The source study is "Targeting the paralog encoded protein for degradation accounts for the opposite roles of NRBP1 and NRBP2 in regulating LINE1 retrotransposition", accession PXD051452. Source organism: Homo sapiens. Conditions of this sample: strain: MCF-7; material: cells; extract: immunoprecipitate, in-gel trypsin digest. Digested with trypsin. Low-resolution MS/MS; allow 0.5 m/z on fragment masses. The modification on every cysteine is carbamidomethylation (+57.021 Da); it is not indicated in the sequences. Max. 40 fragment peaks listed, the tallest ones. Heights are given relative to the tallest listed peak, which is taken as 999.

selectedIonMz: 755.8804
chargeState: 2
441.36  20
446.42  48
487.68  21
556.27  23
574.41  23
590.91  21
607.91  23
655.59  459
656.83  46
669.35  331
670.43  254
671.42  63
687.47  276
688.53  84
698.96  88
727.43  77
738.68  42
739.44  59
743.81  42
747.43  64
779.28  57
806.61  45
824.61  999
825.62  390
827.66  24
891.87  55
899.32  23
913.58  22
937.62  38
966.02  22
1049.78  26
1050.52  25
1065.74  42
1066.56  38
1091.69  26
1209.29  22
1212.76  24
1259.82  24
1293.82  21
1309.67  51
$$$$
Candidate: NSPFQIPPPSPDSK
Confidence in the match: 99%
Other candidates: none in contention
Modifications: none | Elemental formula: C68H103N17O22 | Calculated mass: 1509.7464 Da | Explained intensity: 71% | Bonds covered: 6 of 13 | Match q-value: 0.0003 | Protein: Liprin-beta-1 (PPFIBP1, Q86W92) | Protein positions: 570-583 | Species: Homo sapiens | Neutral mass: 1509.746 Da
Annotation: y8 824.61, y12(2+) 655.59, y8 13C 825.62, b6-H2O 669.35, b6 687.47, y13(2+) 698.96, b6 13C 688.53, y7 727.43, y8-H2O 806.61, y9 937.62, b12-H2O 1259.82, y11 1212.76, b5 574.41